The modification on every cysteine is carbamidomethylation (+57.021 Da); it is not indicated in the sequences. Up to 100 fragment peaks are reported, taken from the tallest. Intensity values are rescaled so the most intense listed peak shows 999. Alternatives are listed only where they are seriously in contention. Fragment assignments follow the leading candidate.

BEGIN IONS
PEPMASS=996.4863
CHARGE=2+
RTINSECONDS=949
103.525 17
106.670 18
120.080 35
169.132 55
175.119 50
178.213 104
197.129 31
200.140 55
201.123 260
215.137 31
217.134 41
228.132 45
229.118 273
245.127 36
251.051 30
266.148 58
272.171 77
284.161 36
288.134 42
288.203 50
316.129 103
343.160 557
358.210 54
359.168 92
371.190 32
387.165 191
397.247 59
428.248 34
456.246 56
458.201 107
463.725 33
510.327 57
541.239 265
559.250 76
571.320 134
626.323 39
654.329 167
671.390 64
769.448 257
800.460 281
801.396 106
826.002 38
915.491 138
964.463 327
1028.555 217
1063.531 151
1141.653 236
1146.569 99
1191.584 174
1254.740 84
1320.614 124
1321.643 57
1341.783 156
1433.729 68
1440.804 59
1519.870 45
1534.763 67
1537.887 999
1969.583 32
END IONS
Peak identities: 175.119 = y1 +R, 272.171 = y2 +P, 654.329 = y6, 801.396 = y7 +F, 964.463 = y8 +Y, 1063.531 = y9 +V, 1534.763 = y13, 316.129 = b3 +(-17.03)-QGF, 387.165 = b4 +A, 458.201 = b5 +A, 559.250 = b6 +T, 541.239 = b6-18, 288.134 = a3, 359.168 = a4, 371.190 = LEQ internal, 120.080 = immonium F
Peptide: (-17.03)-QGFAATLEQVYFGTSHPR
Confidence: high, 99%
Runners-up: nothing close
Molecular formula: C91H130N24O27 | Monoisotopic mass: 1990.9537 Da | Share of listed intensity explained: 26% | Backbone bonds with an ion: 10 of 17 | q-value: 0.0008

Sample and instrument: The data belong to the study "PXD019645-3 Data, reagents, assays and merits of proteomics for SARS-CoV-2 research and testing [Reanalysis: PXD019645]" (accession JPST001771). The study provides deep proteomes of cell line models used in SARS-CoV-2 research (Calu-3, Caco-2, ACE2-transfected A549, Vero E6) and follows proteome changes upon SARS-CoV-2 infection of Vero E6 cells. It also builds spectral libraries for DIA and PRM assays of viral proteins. Sample conditions: material: cells. Protease for the digest: trypsin. The mass spectrometer was Orbitrap Fusion Lumos.